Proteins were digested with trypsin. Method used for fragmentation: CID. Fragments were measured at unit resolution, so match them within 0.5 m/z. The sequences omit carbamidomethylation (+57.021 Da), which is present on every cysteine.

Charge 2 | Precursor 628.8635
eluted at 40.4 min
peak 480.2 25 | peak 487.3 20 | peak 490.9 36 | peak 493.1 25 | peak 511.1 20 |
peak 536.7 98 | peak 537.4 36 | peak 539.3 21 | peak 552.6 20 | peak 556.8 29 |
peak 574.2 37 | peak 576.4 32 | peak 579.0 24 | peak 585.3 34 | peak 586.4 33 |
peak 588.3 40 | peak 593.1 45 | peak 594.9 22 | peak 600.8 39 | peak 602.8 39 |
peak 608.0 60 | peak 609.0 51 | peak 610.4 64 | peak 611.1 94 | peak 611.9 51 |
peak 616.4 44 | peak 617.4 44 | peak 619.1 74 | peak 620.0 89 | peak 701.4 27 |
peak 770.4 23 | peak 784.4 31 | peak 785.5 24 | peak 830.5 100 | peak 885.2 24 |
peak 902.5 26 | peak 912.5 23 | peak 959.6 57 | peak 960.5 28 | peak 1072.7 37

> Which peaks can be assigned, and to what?
487.3: y4
701.4: y6 +DV
830.5: y7 +E
959.6: y8 +E
480.2: y8++
1072.7: y9 +L
770.4: b7
620.0: prec-H2O++
960.5: y8 13C

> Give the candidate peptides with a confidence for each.
ALLEEDVALKR
Confidence: 99%

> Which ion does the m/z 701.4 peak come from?
That's y6 at m/z 701.4, in other words the last 6 residues (DVALKR), charge 1+.

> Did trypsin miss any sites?
1 in total, after K10.